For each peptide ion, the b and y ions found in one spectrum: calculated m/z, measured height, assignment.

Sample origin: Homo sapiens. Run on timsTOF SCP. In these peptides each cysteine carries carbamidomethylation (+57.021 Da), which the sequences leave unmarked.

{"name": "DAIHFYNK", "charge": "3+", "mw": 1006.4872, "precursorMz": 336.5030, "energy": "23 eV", "mass_to_charge": [261.156,286.147,411.219,424.219,431.198,571.287,708.346], "relInt": [683,999,933,389,668,955,727], "assignment": ["y2","y4(2+)","y6(2+)","y3","b7(2+)","y4","y5"]}

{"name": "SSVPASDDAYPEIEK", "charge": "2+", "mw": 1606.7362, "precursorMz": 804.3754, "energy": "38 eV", "mass_to_charge": [274.140,276.155,371.193,389.239,518.282,615.335,644.289,849.435,1166.521,1237.558,1334.611], "relInt": [788,999,617,578,593,835,648,429,757,640,460], "assignment": ["b3","y2","b4","y3","y4","y5","b7","y7","y10","y11","y12"]}

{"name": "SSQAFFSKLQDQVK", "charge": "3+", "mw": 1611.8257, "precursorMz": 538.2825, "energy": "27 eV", "mass_to_charge": [303.130,374.167,374.240,442.219,473.272,489.267,546.806,617.325,620.340,655.859,668.304,719.888,730.409,858.504,945.536,1092.605], "relInt": [327,465,318,276,566,299,644,373,999,612,147,548,331,313,442,322], "assignment": ["b3","b4","y3","b8(2+)","y8(2+)","y4","y9(2+)","y5","y10(2+)","y11(2+)","b6","y12(2+)","y6","y7","y8","y9"]}

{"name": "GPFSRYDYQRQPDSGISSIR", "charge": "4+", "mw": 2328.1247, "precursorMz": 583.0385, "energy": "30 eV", "mass_to_charge": [288.203,302.150,375.235,462.267,557.751,575.351,608.326,632.373,672.355,699.831,719.405,753.887,805.871,823.373,834.432,849.387,877.898,892.932,931.484,934.440,986.437,1059.543], "relInt": [234,306,259,999,242,300,281,198,192,353,103,225,111,125,106,300,178,237,200,186,173,106], "assignment": ["y2","b3","y3","y4","b9(2+)","y5","y11(2+)","y6","y12(2+)","b11(2+)","y7","y13(2+)","b13(2+)","b7","y8","b14(2+)","b15(2+)","y15(2+)","y9","b16(2+)","b8","y10"]}

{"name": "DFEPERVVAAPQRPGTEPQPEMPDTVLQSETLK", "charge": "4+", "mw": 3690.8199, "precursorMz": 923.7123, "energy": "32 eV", "mass_to_charge": [353.193,361.245,392.145,437.209,490.287,522.261,557.780,577.319,615.832,670.336,681.353,705.378,794.400,796.913,818.462,873.410,906.956,917.530,940.469,1018.578,1053.024,1166.072,1230.658,1231.592,1587.793], "relInt": [290,357,459,556,418,413,494,464,642,127,999,184,642,489,163,270,622,326,540,392,403,443,290,520,296], "assignment": ["y6(2+)","y3","b3","b7(2+)","y4","b9(2+)","b10(2+)","y5","y11(2+)","b12(2+)","y12(2+)","y6","y14(2+)","b14(2+)","y7","b7","y16(2+)","y8","b17(2+)","y9","b19(2+)","b21(2+)","y11","b22(2+)","y14"]}